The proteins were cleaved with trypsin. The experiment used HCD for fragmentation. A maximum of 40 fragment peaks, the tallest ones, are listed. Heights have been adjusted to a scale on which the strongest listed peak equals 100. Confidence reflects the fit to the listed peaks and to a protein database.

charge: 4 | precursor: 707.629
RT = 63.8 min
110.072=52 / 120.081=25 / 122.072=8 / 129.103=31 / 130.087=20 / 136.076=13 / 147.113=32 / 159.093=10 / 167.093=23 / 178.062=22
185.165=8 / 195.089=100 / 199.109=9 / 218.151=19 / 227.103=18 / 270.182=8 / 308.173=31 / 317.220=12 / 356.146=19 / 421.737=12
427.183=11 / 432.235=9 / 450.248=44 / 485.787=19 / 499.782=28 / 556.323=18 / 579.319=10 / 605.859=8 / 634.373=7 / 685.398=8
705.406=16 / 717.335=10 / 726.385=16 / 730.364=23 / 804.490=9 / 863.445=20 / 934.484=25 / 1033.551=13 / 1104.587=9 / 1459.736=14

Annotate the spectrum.
imm. H at 110.072, imm. F at 120.081, y1-H2O at 129.103, y1-NH3 at 130.087, y1 at 147.113, a2 at 167.093, b2 at 195.089, int. TP at 199.109, y2 at 218.151, int. PE at 227.103, int. GVL at 270.182, b3 at 308.173, y3 at 317.220, int. PEE at 356.146, b8 2+ at 421.737, int. PEEA at 427.183, b9 2+ at 450.248, b10 2+ at 499.782, b11 2+ at 556.323, y5 at 579.319, b12 2+ at 605.859, b13 2+ at 634.373, b7 at 705.406, y6 at 726.385, y13 2+ at 730.364, y7 at 863.445, y8 at 934.484, y9 at 1033.551, y10 at 1104.587, y13 at 1459.736

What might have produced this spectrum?
#1 GHILNLGHGVLVGTPEEAVAHFFDVAK | 0.99

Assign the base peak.
The ion observed at m/z 195.089 is b2. It represents the first 2 residues (GH), charge 1+.

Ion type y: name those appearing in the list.
y1, y2, y3, y5, y6, y7, y8, y9, y10 and y13.

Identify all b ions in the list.
b2, b3, b7, b8, b9, b10, b11, b12 and b13.

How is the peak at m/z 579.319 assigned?
The identity of the m/z 579.319 peak is y5: the last 5 residues (FDVAK), charge 1+.